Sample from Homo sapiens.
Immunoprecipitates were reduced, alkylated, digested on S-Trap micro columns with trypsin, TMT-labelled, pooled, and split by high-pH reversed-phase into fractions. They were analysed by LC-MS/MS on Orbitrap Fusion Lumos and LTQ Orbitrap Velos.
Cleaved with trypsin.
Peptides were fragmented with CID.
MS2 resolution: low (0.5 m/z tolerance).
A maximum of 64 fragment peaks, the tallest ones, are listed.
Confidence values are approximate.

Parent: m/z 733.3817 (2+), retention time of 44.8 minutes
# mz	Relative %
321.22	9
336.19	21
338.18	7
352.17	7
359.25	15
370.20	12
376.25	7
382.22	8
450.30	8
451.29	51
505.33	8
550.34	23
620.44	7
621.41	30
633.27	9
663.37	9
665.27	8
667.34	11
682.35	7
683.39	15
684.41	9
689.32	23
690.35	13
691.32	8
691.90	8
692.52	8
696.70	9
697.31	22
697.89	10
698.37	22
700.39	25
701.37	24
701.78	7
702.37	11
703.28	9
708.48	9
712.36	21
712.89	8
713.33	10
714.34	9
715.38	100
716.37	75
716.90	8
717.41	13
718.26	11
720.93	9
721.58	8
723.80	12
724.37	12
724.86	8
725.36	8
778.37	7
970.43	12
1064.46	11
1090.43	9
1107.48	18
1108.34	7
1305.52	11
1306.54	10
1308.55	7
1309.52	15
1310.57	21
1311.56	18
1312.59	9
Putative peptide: [TMTpro]-AASENSQDALR
Reliability: 0.90
Modified residues: a TMTpro tag on the N-terminus
Molecular formula: C53[13C]7H101N17[15N]2O23
Theoretical neutral mass: 1464.7493 Da
Bonds covered: 4 of 10
Protein match: DNA-binding protein Ikaros (IKZF1, Q13422)
Position in protein: 440-450
Precursor neutral mass: 1464.749 Da
Order not shown by the fragments: A2-E4, S6-D8, A9-R11
Matched peaks:
y3: 359.25
y6: 689.32
y10: 1090.43
b1: 376.25
b4: 663.37
b8: 1107.48
p-H2O^2: 724.37
y6 isotope: 690.35
b8 isotope: 1108.34